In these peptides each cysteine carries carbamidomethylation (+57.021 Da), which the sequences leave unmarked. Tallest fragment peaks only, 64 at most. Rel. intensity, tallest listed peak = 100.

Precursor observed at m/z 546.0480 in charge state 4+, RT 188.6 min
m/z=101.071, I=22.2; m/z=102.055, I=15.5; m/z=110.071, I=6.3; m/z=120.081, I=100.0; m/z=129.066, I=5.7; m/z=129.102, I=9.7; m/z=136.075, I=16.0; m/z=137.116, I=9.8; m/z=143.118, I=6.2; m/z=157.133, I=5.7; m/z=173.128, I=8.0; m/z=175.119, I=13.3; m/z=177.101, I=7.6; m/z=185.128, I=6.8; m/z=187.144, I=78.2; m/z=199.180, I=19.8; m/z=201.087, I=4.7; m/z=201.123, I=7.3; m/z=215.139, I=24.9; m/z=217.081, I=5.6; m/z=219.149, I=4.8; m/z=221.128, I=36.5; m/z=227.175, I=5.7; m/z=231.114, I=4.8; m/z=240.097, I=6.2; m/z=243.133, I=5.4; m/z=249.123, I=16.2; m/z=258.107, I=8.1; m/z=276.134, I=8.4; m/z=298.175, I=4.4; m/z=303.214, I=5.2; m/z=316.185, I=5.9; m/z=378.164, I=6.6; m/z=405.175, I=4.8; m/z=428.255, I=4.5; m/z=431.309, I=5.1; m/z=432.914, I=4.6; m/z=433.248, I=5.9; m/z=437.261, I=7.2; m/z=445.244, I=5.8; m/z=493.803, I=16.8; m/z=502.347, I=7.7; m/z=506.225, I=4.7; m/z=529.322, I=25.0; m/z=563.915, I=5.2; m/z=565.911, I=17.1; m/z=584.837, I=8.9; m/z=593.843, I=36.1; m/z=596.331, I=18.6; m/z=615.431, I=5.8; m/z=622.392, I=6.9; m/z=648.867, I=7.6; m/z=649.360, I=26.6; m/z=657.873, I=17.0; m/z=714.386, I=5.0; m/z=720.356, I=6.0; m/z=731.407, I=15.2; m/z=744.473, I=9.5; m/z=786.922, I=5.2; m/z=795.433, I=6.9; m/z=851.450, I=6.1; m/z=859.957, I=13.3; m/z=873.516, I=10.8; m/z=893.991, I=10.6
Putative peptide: TITFEQFQEALEELAKKR
How sure: secure, 99%
Mods: none
Molecular formula: C98H157N25O31
Theoretical neutral mass: 2180.1477 Da
Precursor error: +6.9 ppm
Protein: Tubulin polymerization-promoting protein (TPPP, O94811)
Residues the ladder does not order: T1-I2
Fragment assignments: 101.071 = Q immonium; 102.055 = E immonium; 120.081 = F immonium; 157.133 = int(AL-CO); 175.119 = y1; 185.128 = int(AL); 187.144 = a2; 201.087 = int(EA); 215.139 = b2; 221.128 = int(TF-CO); 231.114 = int(TF-H2O); 240.097 = int(EQ-H2O); 243.133 = int(LE); 249.123 = int(TF); 258.107 = int(EQ); 276.134 = int(QF); 298.175 = b3-H2O; 303.214 = y2; 316.185 = b3; 378.164 = int(TFE); 405.175 = int(FEQ); 428.255 = y7-H2O++; 431.309 = y3; 437.261 = y7++; 445.244 = b4-H2O; 493.803 = y8++; 502.347 = y4; 506.225 = int(TFEQ); 529.322 = y9++; 584.837 = y10-H2O++; 593.843 = y10++; 615.431 = y5; 648.867 = y11-H2O++; 649.360 = y11-NH3++; 657.873 = y11++; 720.356 = b6; 731.407 = y12++; 744.473 = y6; 786.922 = y13-NH3++; 795.433 = y13++; 851.450 = y14-NH3++; 859.957 = y14++; 873.516 = y7

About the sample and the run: Species of origin: Homo sapiens. The sample: material: prostate tissue (FFPE radical prostatectomy); extract: whole cell protein extract, SAX fractionated; method: Super-SILAC spike-in reference, Q Exactive. Digestion: trypsin. Ion dissociation was performed by HCD.